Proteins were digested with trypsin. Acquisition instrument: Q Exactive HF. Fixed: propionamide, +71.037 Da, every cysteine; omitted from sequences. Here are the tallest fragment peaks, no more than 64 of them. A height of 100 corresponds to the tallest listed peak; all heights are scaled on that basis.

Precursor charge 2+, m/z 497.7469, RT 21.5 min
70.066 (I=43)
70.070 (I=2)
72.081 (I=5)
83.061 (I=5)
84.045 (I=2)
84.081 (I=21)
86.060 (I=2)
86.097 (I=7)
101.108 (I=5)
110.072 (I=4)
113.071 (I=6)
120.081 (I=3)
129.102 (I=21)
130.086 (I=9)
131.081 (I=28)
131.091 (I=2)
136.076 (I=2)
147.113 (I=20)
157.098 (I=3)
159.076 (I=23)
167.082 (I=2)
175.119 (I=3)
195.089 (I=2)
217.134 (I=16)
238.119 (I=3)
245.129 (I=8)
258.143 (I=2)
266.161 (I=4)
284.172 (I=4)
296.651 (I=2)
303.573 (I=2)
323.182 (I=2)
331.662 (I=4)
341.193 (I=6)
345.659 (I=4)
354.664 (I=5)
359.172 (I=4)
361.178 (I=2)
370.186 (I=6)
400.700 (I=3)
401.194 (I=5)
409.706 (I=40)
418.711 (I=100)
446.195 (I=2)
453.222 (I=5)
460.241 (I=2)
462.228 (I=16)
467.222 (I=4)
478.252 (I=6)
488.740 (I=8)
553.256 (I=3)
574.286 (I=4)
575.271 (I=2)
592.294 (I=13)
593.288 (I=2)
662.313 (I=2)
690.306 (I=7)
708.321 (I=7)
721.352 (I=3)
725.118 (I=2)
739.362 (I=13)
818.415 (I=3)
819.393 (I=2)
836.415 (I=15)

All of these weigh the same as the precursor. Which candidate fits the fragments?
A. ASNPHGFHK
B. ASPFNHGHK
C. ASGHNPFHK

ASPFNHGHK (B). Matched b and y ion counts: 6 for A, 12 for B and 6 for C.

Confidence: high
Fragment assignments:
- y7++, 418.711
- imm P, 70.066
- a2+, 131.081
- b2+, 159.076
- imm K-NH3, 84.081
- y1-H2O+, 129.102
- y1+, 147.113
- y8++, 462.228
- PF-CO internal, 217.134
- y7+, 836.415
- y6+, 739.362
- y5+, 592.294
- y1-NH3+, 130.086
- precursor-H2O++, 488.740
- PF internal, 245.129
- PFNHGH internal, 690.306
- y3+, 341.193
- y4+, 478.252
- y6++, 370.186
- imm K, 101.108
- y8-H2O++, 453.222
- imm H, 110.072
- PFN internal, 359.172
- y2-H2O+, 266.161
- y2+, 284.172
- imm F, 120.081
- b3-H2O+, 238.119
- y1-NH3+ iso1, 131.091
- y7-NH3+, 819.393
- y3-H2O+, 323.182
- HG internal, 195.089
- y5-NH3+, 575.271
- y5++, 296.651
- y4-H2O+, 460.241